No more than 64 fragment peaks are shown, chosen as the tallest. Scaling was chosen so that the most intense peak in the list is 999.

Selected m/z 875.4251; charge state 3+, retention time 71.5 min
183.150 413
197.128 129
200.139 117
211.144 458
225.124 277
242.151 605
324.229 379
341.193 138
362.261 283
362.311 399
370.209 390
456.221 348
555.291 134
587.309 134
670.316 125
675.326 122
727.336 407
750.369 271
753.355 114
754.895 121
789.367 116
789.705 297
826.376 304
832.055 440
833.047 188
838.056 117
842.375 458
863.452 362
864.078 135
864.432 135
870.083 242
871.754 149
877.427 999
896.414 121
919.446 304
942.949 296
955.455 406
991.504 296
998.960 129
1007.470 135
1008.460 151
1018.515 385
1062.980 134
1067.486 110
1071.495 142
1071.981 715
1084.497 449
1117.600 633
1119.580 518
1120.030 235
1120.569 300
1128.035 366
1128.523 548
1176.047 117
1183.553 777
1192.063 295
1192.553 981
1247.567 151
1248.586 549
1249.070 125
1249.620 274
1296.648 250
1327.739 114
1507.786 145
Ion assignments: 587.309 y4 | 750.369 y5 | 863.452 y6 | 991.504 y7 | 1119.580 y8 | 1071.495 y16(2+) | 1128.035 y17(2+) | 1192.063 y18(2+) | 242.151 b2 | 370.209 b3 | 1062.980 y16-NH3(2+) | 1183.553 y18-NH3(2+) | 1247.567 y19-NH3(2+) | 225.124 b2-NH3
Proposed peptide: IQQIEELENQLEQQLYQFHR + a calcium ion in place of two protons (+37.947 Da) (site open) (40%)
Measured neutral mass: 2623.253 Da

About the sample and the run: Species: Dictyostelium discoideum. The study identifies the PripA-TbcrA complex acting as a Rab GAP cascade during macropinosome maturation in Dictyostelium. Proteins bound to PripA-GFP were pulled down with anti-GFP beads, separated by SDS-PAGE, and each lane was cut into three slices for LC-MS/MS. Peptides were produced with trypsin as the protease. Instrument = Q Exactive; fragmentation = HCD.